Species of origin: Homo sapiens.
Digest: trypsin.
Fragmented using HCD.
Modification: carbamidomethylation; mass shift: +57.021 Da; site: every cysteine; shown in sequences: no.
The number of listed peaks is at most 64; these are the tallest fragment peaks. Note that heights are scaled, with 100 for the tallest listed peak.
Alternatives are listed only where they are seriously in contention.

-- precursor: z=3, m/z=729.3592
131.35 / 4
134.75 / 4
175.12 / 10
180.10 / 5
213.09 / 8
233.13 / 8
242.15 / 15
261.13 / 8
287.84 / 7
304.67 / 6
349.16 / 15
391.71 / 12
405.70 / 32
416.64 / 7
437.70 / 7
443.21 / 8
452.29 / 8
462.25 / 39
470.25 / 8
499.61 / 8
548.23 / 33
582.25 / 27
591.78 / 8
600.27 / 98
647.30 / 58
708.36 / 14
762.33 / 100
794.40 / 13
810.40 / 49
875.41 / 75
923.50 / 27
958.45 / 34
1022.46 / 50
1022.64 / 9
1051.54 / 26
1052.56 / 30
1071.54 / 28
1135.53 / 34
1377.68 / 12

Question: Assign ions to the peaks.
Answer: [(175.12, "y1"), (548.23, "y4"), (647.30, "y5"), (762.33, "y6"), (875.41, "y7"), (1022.46, "y8"), (1135.53, "y9"), (600.27, "b6"), (810.40, "b8"), (1051.54, "b10"), (958.45, "y8-CH4SO"), (582.25, "b6-H2O"), (213.09, "int. PD"), (233.13, "int. LM(+15.99)-CO"), (242.15, "int. LQ"), (261.13, "int. LM(+15.99)"), (452.29, "int. QPLL")]

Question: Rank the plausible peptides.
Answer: TPDSAQPLLQLM(+15.99)LDVEEDR
How sure: 0.98

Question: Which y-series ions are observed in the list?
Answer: y1, y4, y5, y6, y7, y8 and y9.

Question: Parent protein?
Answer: Receptor-type tyrosine-protein phosphatase R (PTPRR, Q15256), residues 557 to 575.

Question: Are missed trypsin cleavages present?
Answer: There are none.

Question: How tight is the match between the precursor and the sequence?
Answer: -0.7 ppm, based on a calculated m/z of 729.3597.